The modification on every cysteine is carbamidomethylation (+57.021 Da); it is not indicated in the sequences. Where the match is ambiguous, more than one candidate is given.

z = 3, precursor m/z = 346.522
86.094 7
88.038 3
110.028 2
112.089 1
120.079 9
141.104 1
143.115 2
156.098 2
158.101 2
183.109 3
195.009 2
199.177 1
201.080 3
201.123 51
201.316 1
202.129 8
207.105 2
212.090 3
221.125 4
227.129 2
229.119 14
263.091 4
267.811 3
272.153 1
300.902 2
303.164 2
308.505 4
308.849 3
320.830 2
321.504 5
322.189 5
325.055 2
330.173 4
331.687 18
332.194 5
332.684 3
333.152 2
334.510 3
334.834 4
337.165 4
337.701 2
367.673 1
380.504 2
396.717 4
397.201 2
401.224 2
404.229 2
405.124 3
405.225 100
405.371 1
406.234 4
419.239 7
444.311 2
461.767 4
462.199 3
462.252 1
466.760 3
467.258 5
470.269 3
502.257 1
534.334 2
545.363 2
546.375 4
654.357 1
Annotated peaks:
ion	m/z
y2	322.19
y3	419.24
y5 2+	331.69
y6 2+	405.23
y7 2+	461.77
b2	229.12
y6-NH3 2+	396.72
a1	88.04
a2	201.12
immonium L/I	86.09
immonium F	120.08
a2 M+1	202.13
Candidates, best first:
  DLFSRPFR: 0.99
Modified residues: none
Molecular formula: C48H72N14O12
Theoretical neutral mass: 1036.5454 Da
Share of listed intensity explained: 64%
Cleavages seen: 5 of 7
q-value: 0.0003
Source protein: 60S ribosomal protein L21-2 (L484_007317, W9RQ16)

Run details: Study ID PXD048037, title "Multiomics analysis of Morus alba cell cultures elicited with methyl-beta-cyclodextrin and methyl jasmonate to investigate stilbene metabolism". The specimen is from Morus alba. Experimental condition: material: suspension culture cells; extract: total protein, phenol extraction, tryptic digest; treatment: control (unelicited); time: 72 h. Digestion of the proteins employed trypsin. Peptides were fragmented with CID and the spectra were recorded on 6550 iFunnel Q-TOF LC/MS.